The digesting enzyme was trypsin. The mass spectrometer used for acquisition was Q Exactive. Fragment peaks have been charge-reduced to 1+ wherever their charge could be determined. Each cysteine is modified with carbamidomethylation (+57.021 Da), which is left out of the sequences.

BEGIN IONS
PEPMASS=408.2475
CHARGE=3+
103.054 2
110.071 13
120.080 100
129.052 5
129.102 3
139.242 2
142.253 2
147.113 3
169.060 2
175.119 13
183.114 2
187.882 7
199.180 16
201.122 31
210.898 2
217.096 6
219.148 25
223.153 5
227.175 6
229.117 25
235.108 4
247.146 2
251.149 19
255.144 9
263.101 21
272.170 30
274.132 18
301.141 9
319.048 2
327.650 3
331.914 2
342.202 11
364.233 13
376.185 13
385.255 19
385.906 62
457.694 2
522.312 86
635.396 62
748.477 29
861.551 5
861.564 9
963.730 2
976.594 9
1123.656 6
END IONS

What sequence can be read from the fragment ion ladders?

The precursor ion at m/z 408.2475 carries charge 3+, so its neutral mass is 1221.721 Da.

y series (read from the C-terminus; start 19.018, water plus a proton):
y1 175.119: +156.101 = R
y2 272.170: +97.051 = P
y3 385.255: +113.085 = L/I
y4 522.312: +137.057 = H
y5 635.396: +113.084 = L/I
y6 748.477: +113.081 = L/I
y7 861.564: +113.087 = L/I
y8 976.594: +115.030 = D
y9 1123.656: +147.062 = F
Step from the last y ion to MH+: 99.07 = V

Matched to VFDLLLHLPR, 1221.723 Da calc. The masses do not tell L from I, so that choice is not read from the ladders.

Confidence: 0.99
Peak identities: [(110.071, "H immonium"), (120.080, "F immonium"), (175.119, "y1+"), (199.180, "internal-LL-CO"), (201.122, "internal-DL-CO"), (219.148, "a2+"), (223.153, "internal-LH-CO"), (227.175, "internal-LL"), (229.117, "internal-DL"), (235.108, "internal-FD-CO"), (247.146, "b2+"), (251.149, "internal-LH"), (255.144, "y2-NH3+"), (263.101, "internal-FD"), (272.170, "y2+"), (342.202, "internal-DLL"), (364.233, "internal-LLH"), (376.185, "internal-FDL"), (385.255, "y3+"), (522.312, "y4+"), (635.396, "y5+"), (748.477, "y6+"), (861.564, "y7+"), (976.594, "y8+"), (1123.656, "y9+")]